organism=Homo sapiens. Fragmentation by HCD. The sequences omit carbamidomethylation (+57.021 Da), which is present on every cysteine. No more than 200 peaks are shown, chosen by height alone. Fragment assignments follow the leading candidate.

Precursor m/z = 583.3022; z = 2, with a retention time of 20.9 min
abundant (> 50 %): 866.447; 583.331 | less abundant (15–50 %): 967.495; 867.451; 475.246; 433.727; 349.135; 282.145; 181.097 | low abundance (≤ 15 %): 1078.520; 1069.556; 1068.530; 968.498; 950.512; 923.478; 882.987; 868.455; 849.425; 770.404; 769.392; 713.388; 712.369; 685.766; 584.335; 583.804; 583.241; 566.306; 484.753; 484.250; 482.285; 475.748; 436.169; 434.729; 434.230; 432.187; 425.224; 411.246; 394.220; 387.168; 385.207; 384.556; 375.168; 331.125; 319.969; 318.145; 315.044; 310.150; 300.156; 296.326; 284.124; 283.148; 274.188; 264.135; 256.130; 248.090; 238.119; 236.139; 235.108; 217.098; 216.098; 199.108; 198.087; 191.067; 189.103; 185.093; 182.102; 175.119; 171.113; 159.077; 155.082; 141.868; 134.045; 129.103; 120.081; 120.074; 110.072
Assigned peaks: y8 = 866.447 | y8 isotope = 867.451 | b3-H2O = 282.145 | y8++ = 433.727 | b2-H2O = 181.097 | y9-H2O++ = 475.246 | y9 = 967.495 | y9++ = 484.250 | y7 = 769.392 | y8++ isotope = 434.230 | a2 = 171.113 | b2 = 199.108 | y10 = 1068.530 | y9-H2O++ isotope = 475.748 | y6 = 712.369 | internal-TPG-H2O = 238.119 | y9 isotope = 968.498 | y9++ isotope = 484.753 | y1 = 175.119 | b3 = 300.156 | internal-PGE = 284.124 | y8-NH3 = 849.425 | y5-NH3 = 566.306 | y4 = 482.285 | y3 = 411.246 | internal-TPG = 256.130 | y2 = 274.188 | y3-NH3 = 394.220 | y8 2nd isotope = 868.455 | b3-H2O isotope = 283.148 | y8++ 2nd isotope = 434.729 | internal-TAH = 310.150 | imm(H) = 110.072 | internal-PG = 155.082 | b2-H2O isotope = 182.102
Top hit: PTTPGETAHVR, probability 99%
Mods: none
Matched intensity: 67%
Cleavages seen: 9 of 10
From protein: Carboxypeptidase A2 (CPA2, P48052)
Residues: 58-68
Protein's organism: Homo sapiens
Precursor neutral mass: 1164.590 Da
Order taken from the database: E6-T7